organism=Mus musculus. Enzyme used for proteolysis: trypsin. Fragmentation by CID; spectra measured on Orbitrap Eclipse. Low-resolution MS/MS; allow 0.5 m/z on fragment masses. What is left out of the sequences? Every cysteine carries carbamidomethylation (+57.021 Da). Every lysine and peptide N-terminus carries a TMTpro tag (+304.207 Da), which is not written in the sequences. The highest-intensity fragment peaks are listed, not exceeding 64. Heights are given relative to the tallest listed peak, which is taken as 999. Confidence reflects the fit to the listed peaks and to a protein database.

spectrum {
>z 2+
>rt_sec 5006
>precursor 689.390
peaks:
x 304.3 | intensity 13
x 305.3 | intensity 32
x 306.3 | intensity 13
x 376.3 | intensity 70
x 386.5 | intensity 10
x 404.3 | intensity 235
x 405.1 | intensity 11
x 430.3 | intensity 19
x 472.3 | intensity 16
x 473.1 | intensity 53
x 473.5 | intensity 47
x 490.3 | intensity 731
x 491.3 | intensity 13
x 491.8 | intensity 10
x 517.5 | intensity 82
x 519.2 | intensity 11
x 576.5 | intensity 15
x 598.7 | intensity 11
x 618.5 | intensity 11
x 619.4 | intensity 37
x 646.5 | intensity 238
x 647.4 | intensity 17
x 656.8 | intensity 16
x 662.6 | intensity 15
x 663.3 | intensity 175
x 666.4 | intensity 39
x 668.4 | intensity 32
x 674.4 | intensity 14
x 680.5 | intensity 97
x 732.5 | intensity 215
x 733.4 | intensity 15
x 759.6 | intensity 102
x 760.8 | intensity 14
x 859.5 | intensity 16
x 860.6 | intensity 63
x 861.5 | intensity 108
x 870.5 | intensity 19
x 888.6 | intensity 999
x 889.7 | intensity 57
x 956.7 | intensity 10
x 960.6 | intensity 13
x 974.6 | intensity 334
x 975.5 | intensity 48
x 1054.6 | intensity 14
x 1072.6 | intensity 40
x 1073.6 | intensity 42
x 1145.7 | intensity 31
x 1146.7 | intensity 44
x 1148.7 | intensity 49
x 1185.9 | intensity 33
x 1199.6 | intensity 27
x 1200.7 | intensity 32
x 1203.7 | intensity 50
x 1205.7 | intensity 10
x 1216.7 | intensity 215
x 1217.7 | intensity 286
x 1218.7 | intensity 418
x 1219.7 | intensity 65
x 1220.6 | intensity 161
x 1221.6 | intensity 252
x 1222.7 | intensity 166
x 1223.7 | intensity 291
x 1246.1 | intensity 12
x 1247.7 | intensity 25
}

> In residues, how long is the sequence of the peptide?
Residue count: 9.

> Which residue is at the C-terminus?
Arginine (R)

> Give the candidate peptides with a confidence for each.
VLELEPSMR (99%)

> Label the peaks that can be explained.
888.6 [b(5)]; 490.3 [y(4)]; 974.6 [y(8)]; 646.5 [b(3)]; 404.3 [b(1)]; 732.5 [y(6)]; 861.5 [y(7)]; 759.6 [b(4)]; 680.5 [parent-H2O(2+)]; 517.5 [b(2)]; 860.6 [a(5)]; 889.7 [b(5) 13C]; 1203.7 [b(8)]; 975.5 [y(8) 13C]; 1072.6 [b(7)]; 619.4 [y(5)]; 1185.9 [b(8)-H2O]; 647.4 [b(3) 13C]; 733.4 [y(6) 13C]; 760.8 [b(4) 13C]; 491.3 [y(4) 13C]

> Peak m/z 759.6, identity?
The signal at m/z 759.6 corresponds to b(4), namely the first 4 residues (VLEL), charge 1+.

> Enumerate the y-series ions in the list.
y4, y5, y6, y7 and y8.

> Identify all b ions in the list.
b1, b2, b3, b4, b5, b7 and b8.

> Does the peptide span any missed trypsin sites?
Zero.